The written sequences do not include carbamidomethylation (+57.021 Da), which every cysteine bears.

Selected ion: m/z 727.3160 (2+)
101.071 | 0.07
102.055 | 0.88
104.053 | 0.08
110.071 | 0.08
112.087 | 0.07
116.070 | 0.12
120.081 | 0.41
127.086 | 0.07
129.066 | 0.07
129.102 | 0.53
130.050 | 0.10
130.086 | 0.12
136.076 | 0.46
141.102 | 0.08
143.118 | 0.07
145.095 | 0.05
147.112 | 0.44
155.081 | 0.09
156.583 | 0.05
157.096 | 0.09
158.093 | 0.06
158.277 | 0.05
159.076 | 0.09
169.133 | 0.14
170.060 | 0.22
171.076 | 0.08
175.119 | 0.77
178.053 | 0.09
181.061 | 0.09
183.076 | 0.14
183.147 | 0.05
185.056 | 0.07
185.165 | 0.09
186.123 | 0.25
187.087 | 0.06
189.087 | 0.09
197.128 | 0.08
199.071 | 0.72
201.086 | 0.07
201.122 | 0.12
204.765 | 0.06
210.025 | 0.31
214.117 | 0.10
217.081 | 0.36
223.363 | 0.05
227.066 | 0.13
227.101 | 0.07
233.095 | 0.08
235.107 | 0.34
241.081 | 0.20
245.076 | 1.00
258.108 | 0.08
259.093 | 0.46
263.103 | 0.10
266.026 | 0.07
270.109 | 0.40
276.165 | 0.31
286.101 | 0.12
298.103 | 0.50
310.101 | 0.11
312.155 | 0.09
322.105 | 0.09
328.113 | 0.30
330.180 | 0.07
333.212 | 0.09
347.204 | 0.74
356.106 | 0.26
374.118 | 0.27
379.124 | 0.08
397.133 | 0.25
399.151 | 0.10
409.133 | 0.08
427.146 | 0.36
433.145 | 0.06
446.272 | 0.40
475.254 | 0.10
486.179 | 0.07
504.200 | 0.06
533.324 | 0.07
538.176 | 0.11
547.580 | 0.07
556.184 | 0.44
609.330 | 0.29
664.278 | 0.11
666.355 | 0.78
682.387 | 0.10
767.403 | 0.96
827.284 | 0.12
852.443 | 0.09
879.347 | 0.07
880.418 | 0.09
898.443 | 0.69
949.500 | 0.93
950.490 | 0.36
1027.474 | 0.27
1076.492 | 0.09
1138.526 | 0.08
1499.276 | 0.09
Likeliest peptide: [Gln->pyro-Glu]-QADEEMTGYVATR, 99%
Modified residues: cyclisation to pyroglutamate on the N-terminus; Formula: C60H92N16O24S; Precursor mass error: -1.1 ppm; Protein: Mitogen-activated protein kinase 11 (MAPK11, Q15759); Location: 174-186; Organism: Homo sapiens; Measured neutral mass: 1452.617 Da; Order not shown by the fragments: Q1-A2
Interpreted peaks: 101.071 -> Imm-Q; 102.055 -> Imm-E; 104.053 -> Imm-M; 112.087 -> Imm-R-17; 136.076 -> Imm-Y; 155.081 -> a2; 158.093 -> y1-17; 175.119 -> y1; 183.076 -> b2; 270.109 -> a3; 276.165 -> y2; 298.103 -> b3; 330.180 -> y3-17; 347.204 -> y3; 356.106 -> internal DEE-18; 374.118 -> internal DEE; 399.151 -> a4; 409.133 -> b4-18; 427.146 -> b4; 446.272 -> y4; 538.176 -> b5-18; 556.184 -> b5; 609.330 -> y5; 666.355 -> y6; 767.403 -> y7; 827.284 -> b8-18; 898.443 -> y8; 1027.474 -> y9; 1138.526 -> y10-18

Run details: The sample was taken from Homo sapiens. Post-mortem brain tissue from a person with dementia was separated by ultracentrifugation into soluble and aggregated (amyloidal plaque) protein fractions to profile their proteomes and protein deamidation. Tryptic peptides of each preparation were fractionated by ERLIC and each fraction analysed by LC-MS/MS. Recorded for this sample: run type: fraction series; material: post-mortem brain tissue; clinical group: dementia; fraction: ERLIC fraction 16. Protein digestion was performed with trypsin. Spectra were acquired by HCD fragmentation.